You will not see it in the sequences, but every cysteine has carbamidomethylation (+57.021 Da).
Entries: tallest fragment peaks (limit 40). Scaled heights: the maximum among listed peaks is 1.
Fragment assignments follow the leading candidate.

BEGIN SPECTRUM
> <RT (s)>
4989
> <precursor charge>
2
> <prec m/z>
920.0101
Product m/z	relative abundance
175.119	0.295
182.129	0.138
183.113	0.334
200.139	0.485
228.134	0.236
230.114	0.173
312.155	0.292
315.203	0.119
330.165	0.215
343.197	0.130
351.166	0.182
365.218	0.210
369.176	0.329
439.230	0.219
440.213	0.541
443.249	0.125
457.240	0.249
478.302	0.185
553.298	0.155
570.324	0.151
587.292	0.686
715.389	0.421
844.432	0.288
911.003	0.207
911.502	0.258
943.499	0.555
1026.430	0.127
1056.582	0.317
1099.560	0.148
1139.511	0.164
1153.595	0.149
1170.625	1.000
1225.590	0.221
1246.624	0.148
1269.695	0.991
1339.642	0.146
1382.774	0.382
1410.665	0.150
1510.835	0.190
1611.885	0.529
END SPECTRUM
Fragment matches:
* 175.12 = y1
* 587.29 = y4
* 715.39 = y5
* 844.43 = y6
* 943.50 = y7
* 1056.58 = y8
* 1170.63 = y9
* 1269.70 = y10
* 1382.77 = y11
* 1510.84 = y13
* 1611.89 = y14
* 228.13 = b2
* 457.24 = b5
* 570.32 = b6
* 1153.60 = y9-NH3
* 312.16 = b3-NH3
* 369.18 = b4-NH3
* 439.23 = b5-H2O
* 440.21 = b5-NH3
* 553.30 = b6-NH3
* 200.14 = a2
* 911.00 = parent-H2O++
* 911.50 = parent-NH3++
* 230.11 = internal TGA
* 343.20 = internal TGAI
Top candidate: QVTGAIVNIVEKPWER [firm]
Modified residues: none
Formula: C83H135N23O24
Calculated mass: 1838.0050 Da
Precursor mass error: +0.3 ppm
Backbone bonds with an ion: 11 of 15
Protein: Uricase (KK1_006267, A0A151U2U9)
Position in protein: 100-115
Observed mass: 1838.006 Da

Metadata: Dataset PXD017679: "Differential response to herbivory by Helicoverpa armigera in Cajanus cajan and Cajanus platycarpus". Sample species: Cajanus cajan. Digestion protease: trypsin. Acquisition was done on Q Exactive HF.